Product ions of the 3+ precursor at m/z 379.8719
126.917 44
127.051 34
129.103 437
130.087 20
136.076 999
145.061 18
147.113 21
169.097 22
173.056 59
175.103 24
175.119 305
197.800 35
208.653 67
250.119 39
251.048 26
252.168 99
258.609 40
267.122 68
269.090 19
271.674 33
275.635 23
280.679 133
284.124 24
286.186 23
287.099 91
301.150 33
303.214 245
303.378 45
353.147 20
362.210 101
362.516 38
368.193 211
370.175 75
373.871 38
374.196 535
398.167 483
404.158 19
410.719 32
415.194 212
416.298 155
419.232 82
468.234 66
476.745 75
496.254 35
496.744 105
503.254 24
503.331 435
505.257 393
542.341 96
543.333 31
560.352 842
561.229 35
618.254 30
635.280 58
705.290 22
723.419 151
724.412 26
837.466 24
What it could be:
#1 KGDNYGSLKR: secure
PTMs: none
Calculated mass: 1136.5938 Da
Bonds covered: 9 of 9
Species: Stylophora pistillata
Order not fixed by the main ion series: none
Fragment matches:
ion	m/z
immonium Y	136.076
y5	560.352
parent-NH3+++	374.196
b4-NH3	398.167
y4	503.331
y9++	505.257
y1	175.119
y2	303.214
b4	415.194
y3	416.298
y6	723.419
y5++	280.679
y9-NH3++	496.744
y6++	362.210
y4++	252.168
y5-H2O	542.341
int GDN	287.099
y7++	419.232
y8++	476.745
y3++	208.653
y8-NH3++	468.234
int GD	173.056
b6	635.280
parent-H2O+++	373.871
b5-NH3	561.229
y9-H2O++	496.254
int GS-H2O	127.051
y5-H2O++	271.674
b3	301.150
y7-NH3++	410.719
b6-NH3	618.254
y7	837.466
b3-NH3	284.124
y2-NH3	286.186
b2-NH3	169.097
b7-NH3	705.290
b7-NH3++	353.147
int GS	145.061

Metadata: Source species: Stylophora pistillata. The sample: material: whole body tissue; treatment: seawater pCO2 ~940 ppm; time: 62 days; medium: seawater at 28 C; method: Q Exactive HF, label-free. The protein sample was treated with trypsin for digestion. Fragmentation = HCD.